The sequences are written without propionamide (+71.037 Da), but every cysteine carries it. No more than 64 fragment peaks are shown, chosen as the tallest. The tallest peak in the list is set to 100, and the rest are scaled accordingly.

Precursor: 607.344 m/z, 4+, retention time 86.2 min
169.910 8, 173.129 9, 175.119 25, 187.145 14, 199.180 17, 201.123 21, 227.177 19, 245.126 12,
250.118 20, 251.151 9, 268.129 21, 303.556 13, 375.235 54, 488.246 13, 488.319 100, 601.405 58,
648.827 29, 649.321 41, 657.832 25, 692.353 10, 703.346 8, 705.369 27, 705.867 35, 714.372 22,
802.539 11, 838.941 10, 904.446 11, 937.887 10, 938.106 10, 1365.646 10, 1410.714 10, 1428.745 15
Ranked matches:
1. QWLELHLHQEIPTSLLILSR: 90%
Modifications: none | Chemical formula: C112H180N30O30 | Explained intensity: 73% | Bonds covered: 6 of 19 | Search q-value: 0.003 | Taxon: Bos taurus | Observed mass: 2425.347 Da
Ions assigned: [(488.319, "y4"), (601.405, "y5"), (375.235, "y3"), (649.321, "b10-17(2+)"), (705.867, "b11-17(2+)"), (648.827, "b10-18(2+)"), (705.369, "b11-18(2+)"), (657.832, "b10(2+)"), (175.119, "y1"), (714.372, "b11(2+)"), (201.123, "int. SL"), (227.177, "int. LL"), (199.180, "int. LL-28"), (245.126, "y2-17"), (1410.714, "b11-17"), (173.129, "int. SL-28"), (251.151, "int. LH")]

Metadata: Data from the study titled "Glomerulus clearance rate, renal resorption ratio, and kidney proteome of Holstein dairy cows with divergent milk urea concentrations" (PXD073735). Sample origin: Bos taurus. Recorded for this sample: strain: German Holstein; material: kidney cortex and medulla; medium: total mixed ration, 15% crude protein. Enzymatic digestion was performed using trypsin. Acquisition instrument: Q Exactive HF.